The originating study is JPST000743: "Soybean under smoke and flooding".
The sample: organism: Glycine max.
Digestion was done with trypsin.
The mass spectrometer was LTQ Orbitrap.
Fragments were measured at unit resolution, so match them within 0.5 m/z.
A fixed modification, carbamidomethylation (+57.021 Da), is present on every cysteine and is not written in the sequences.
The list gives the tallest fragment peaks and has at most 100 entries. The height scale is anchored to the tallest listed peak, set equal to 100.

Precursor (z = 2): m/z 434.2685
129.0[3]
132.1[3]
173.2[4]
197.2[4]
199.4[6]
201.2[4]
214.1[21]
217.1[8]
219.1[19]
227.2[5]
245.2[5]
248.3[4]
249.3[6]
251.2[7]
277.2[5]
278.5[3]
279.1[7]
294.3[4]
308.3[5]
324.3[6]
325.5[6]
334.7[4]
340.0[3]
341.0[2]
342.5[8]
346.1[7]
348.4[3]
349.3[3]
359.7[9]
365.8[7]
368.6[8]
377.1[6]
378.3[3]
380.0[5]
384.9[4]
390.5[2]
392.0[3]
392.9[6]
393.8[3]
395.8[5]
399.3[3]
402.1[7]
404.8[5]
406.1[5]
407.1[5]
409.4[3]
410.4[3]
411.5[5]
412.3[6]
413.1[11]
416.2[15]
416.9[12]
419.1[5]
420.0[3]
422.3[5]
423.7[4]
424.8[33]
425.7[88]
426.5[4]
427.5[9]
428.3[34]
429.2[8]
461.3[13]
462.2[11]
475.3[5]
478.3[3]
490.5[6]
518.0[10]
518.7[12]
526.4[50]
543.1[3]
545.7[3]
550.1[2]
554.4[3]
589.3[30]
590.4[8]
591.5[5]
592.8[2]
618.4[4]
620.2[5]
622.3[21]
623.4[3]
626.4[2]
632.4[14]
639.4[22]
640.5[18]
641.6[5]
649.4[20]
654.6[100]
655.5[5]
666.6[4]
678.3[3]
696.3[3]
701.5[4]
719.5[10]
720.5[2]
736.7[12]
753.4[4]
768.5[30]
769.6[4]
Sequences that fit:
1. VNKPPISL (50%)
2. VNKPPLSL (50%)
The I/L forms fit the peaks equally well.
Measured neutral mass: 866.522 Da
Peak labels under the best match:
- 132.1: y1
- 197.2: b2-NH3
- 214.1: b2
- 219.1: y2
- 324.3: b3-H2O
- 342.5: b3
- 422.3: b4-NH3
- 425.7: parent-H2O²⁺
- 526.4: y5
- 632.4: b6-NH3
- 649.4: b6
- 654.6: y6
- 655.5: y6+i
- 719.5: b7-NH3
- 720.5: b7-NH3+i
- 736.7: b7
- 768.5: y7
- 769.6: y7+i